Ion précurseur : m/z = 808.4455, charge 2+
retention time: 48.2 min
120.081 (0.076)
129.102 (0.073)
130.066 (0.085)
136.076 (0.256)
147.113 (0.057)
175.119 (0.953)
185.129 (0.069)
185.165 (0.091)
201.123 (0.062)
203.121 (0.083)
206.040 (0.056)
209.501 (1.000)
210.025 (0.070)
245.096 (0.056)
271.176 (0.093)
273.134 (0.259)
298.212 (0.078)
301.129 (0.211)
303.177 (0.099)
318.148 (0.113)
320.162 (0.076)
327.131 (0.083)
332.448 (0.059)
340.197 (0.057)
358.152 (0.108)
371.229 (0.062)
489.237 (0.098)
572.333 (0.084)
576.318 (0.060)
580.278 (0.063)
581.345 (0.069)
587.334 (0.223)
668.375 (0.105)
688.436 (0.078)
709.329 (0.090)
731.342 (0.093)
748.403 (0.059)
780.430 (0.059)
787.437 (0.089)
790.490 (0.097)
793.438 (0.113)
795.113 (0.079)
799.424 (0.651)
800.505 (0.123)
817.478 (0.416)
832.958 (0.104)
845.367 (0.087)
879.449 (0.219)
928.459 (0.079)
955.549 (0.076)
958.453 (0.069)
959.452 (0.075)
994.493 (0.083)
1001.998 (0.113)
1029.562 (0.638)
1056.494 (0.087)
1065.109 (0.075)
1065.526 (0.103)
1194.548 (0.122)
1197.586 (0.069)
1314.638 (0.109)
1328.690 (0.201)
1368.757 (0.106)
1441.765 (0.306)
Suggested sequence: MVSIRPDEISSIIR
Confidence: very likely
Also possible: none found
Mods: none
Monoisotopic mass: 1614.8763 Da
Error: +0.1 ppm
Share of listed intensity explained: 35%
Cleavages seen: 6 of 13
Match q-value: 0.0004
Species: Synechocystis sp.
Measured neutral mass: 1614.876 Da
Order taken from the database: M1-S3, I4-R5, P6-D7, I9-I12
Ion assignments: y1 (175.119), int. SI (201.123), a2 (203.121), y2-NH3 (271.176), b3 (318.148), b5 (587.334), y6 (688.436), y7 (817.478), b8 (928.459), y9 (1029.562), b11-H2O (1197.586), b12 (1328.690), y12-NH3 (1368.757), b13 (1441.765)

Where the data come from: organism=Synechocystis sp. PCC 6803 substr. GT-I. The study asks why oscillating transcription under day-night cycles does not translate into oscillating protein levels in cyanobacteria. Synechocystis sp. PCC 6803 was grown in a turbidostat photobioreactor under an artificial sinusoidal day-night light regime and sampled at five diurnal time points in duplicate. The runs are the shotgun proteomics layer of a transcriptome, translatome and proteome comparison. Experimental condition: strain: PCC 6803 substrain GT-I; material: cells; medium: BG-11; setting: turbidostat photobioreactor, artificial day-night light regime, 7% CO2. Protease for the digest: trypsin. The measurements used Q Exactive HF as the mass spectrometer and HCD for fragmentation.